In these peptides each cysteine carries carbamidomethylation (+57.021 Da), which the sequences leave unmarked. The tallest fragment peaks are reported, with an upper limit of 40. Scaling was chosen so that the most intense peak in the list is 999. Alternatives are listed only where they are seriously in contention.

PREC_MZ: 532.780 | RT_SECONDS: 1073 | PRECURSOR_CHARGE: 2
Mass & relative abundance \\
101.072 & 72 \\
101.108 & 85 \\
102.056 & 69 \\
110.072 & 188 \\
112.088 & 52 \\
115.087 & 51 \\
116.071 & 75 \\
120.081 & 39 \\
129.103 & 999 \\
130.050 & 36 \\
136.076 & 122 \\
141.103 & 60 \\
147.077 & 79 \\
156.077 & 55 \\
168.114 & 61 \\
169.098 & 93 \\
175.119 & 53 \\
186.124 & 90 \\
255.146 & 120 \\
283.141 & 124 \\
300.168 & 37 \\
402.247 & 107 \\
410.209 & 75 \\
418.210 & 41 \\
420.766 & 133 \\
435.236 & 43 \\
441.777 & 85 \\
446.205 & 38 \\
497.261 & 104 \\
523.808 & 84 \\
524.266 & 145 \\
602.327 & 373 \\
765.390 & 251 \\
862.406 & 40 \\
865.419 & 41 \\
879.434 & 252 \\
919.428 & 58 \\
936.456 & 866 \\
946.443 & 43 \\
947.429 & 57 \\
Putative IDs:
* KGNYAERVGA [0.99]
Formula: C45H73N15O15 | Calculated monoisotopic mass: 1063.5411 Da | Explained intensity: 56% | Bond coverage: 7 of 9
Ion assignments:
ion	m/z
a1	101.11
imm. E	102.06
imm. R-NH3	112.09
imm. Y	136.08
y2	147.08
b2-H2O	168.11
b2-NH3	169.10
b2	186.12
b3-NH3	283.14
b3	300.17
y4	402.25
b7²⁺	410.21
b4-NH3	446.21
prec-NH3²⁺	524.27
y6	602.33
y7	765.39
y8-NH3	862.41
y8	879.43
y9-NH3	919.43
y9	936.46

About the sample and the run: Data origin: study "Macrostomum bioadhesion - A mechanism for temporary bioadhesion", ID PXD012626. Organism(s): Macrostomum lignano. Recorded for this sample: strain: DV1; material: tail tissue; extract: deglycosylated. Proteins were digested with Lys-N. The fragmentation method was HCD, and the measurements were made on Q Exactive.